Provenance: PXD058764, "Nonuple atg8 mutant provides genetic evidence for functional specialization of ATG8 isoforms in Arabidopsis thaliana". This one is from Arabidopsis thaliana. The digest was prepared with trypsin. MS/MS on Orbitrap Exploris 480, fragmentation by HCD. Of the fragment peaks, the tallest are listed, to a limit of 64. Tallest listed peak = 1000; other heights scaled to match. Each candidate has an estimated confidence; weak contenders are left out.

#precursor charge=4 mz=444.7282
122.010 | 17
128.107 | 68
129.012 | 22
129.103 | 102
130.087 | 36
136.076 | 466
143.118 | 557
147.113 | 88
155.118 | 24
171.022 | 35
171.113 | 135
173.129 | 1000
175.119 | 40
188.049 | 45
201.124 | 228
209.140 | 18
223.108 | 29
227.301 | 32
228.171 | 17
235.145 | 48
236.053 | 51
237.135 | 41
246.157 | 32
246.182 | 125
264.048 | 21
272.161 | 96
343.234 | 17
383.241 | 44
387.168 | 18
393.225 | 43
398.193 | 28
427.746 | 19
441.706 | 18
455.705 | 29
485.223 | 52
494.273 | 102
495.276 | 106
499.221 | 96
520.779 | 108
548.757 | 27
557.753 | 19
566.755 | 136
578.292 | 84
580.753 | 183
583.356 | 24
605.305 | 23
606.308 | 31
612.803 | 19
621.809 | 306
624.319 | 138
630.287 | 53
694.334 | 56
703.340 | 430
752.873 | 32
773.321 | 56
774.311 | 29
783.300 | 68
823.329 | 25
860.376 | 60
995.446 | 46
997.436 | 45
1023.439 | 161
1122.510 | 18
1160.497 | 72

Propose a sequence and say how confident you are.
#1 TVAVYSDADRDSLHVK | 99%

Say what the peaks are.
| m/z | ion |
|---|---|
| 129.10 | y1-H2O |
| 130.09 | y1-NH3 |
| 136.08 | Imm-Y |
| 143.12 | VA-CO internal |
| 147.11 | y1 |
| 171.11 | VA internal |
| 173.13 | a2 |
| 201.12 | b2 |
| 209.14 | HV-CO internal |
| 228.17 | y2-H2O |
| 237.14 | HV internal |
| 246.18 | y2 |
| 272.16 | b3 |
| 383.24 | y3 |
| 427.75 | y7^2 |
| 520.78 | y9^2 |
| 578.29 | y10^2 |
| 583.36 | y5 |
| 612.80 | y11-H2O^2 |
| 621.81 | y11^2 |
| 694.33 | y12-H2O^2 |
| 703.34 | y12^2 |
| 752.87 | y13^2 |

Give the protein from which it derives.
Methylcrotonoyl-CoA carboxylase subunit alpha, mitochondrial (MCCA, Q42523), residues 64 to 79 (shared; other genes: 2).

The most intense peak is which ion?
m/z 173.129 is assigned as a2, that is, the first 2 residues (TV), charge 1+, minus CO.

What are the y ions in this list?
y1, y2, y3, y5, y7, y9, y10, y11, y12 and y13.

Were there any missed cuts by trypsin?
1, located after R10.